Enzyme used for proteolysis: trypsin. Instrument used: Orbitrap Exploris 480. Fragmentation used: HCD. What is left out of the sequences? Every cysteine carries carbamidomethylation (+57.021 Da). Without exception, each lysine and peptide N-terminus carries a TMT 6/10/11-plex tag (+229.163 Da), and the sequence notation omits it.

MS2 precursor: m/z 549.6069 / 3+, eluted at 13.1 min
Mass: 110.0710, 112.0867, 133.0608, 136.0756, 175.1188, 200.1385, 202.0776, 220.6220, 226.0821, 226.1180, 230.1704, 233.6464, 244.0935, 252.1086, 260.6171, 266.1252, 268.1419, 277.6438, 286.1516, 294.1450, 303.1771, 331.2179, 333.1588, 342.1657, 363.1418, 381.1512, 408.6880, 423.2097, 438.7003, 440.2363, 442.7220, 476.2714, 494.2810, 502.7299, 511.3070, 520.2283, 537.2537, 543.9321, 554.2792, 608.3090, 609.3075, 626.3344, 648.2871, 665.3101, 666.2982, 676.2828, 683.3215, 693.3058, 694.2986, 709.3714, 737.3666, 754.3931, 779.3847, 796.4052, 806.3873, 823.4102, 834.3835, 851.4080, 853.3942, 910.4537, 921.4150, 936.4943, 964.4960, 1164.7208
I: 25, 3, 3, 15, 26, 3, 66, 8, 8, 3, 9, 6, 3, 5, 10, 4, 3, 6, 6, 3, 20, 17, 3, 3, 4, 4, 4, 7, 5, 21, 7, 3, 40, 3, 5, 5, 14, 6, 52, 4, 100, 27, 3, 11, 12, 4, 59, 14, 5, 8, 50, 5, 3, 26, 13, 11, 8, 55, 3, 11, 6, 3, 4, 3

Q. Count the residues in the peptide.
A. Residues: 11.

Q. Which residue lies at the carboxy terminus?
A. Arginine (R)

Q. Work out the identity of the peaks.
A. 175.1188 -> y1; 303.1771 -> y2; 440.2363 -> y3; 220.6220 -> y3(2+); 554.2792 -> y4; 277.6438 -> y4(2+); 683.3215 -> y5; 342.1657 -> y5(2+); 796.4052 -> y6; 910.4537 -> y7; 331.2179 -> b1; 494.2810 -> b2; 609.3075 -> b3; 737.3666 -> b4; 851.4080 -> b5; 964.4960 -> b6; 286.1516 -> y2-NH3; 423.2097 -> y3-NH3; 537.2537 -> y4-NH3; 665.3101 -> y5-H2O; 666.2982 -> y5-NH3; 333.1588 -> y5-H2O(2+); 779.3847 -> y6-NH3; 476.2714 -> b2-H2O; 834.3835 -> b5-NH3; 709.3714 -> a4; 823.4102 -> a5; 936.4943 -> a6; 543.9321 -> prec-NH3(3+); 244.0935 -> int. DQ; 252.1086 -> int. NH; 266.1252 -> int. HQ; 363.1418 -> int. ENH-H2O; 381.1512 -> int. ENH; 110.0710 -> Imm-H; 112.0867 -> Imm-R-NH3; 136.0756 -> Imm-Y; 230.1704 -> whole tag

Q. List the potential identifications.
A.
1. TYDQNLENHQR	secure, 99%

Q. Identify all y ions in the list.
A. y1, y2, y3, y4, y5, y6 and y7.

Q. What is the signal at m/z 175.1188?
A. The peak at m/z 175.1188 comes from y1, that is, the last residue (R), charge 1+.